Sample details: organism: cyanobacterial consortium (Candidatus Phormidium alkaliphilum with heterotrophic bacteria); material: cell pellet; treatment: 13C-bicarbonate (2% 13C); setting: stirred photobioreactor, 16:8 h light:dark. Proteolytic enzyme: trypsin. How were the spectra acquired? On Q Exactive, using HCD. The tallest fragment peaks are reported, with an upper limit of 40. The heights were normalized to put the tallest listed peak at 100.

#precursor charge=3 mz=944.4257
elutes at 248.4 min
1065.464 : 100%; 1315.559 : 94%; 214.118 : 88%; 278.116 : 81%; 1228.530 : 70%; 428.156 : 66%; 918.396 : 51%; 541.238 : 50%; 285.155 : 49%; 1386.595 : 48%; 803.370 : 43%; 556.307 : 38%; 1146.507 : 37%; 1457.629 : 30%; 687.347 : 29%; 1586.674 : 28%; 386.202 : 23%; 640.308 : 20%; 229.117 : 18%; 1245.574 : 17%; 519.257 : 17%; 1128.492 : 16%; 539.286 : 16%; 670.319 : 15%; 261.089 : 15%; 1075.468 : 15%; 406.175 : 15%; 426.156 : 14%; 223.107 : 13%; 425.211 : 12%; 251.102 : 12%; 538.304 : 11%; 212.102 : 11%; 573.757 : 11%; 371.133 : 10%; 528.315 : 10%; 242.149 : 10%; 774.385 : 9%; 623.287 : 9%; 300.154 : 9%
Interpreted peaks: no assignments
Interpretation: no reliable match
Neutral mass: 2830.255 Da